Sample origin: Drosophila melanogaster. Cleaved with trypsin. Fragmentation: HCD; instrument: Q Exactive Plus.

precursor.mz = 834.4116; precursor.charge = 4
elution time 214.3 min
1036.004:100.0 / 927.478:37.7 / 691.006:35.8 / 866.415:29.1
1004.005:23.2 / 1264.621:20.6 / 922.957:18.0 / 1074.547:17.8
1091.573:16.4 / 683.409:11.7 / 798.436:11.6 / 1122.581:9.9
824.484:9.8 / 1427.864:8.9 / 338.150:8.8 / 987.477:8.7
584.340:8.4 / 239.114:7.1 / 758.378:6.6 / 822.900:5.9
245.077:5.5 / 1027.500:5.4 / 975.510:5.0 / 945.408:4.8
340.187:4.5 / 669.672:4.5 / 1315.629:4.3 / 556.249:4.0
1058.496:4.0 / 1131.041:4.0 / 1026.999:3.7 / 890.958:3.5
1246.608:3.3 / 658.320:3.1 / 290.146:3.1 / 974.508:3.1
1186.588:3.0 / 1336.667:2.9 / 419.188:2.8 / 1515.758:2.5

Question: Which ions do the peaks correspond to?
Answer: 290.146 -> y2 | 419.188 -> y3 | 556.249 -> y4 | 945.408 -> y7 | 1058.496 -> y8 | 1186.588 -> y9 | 1315.629 -> y10 | 658.320 -> y10++ | 1515.758 -> y12 | 758.378 -> y12++ | 822.900 -> y13++ | 866.415 -> y14++ | 922.957 -> y15++ | 987.477 -> y16++ | 1036.004 -> y17++ | 691.006 -> y17+++ | 1131.041 -> y18++ | 584.340 -> b5 | 683.409 -> b6 | 798.436 -> b7 | 927.478 -> b8 | 1074.547 -> b9 | 1264.621 -> b10 | 890.958 -> y15-CH4SO++ | 1004.005 -> y17-CH4SO++ | 1026.999 -> y17-H2O++ | 1027.500 -> y17-NH3++ | 340.187 -> b3-NH3 | 1246.608 -> b10-H2O | 245.077 -> int DE | 338.150 -> int FW(kyn)

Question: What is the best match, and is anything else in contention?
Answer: KLDNIVDEFW(kyn)PEISESIEKIEM(ox)LHEDR (90%)

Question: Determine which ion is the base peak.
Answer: The peak at m/z 1036.004 is assigned to y17++, which represents the last 17 residues (PEISESIEKIEMLHEDR), charge 2+.

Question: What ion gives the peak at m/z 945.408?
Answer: The signal at m/z 945.408 is annotated y7: the last 7 residues (EMLHEDR), charge 1+.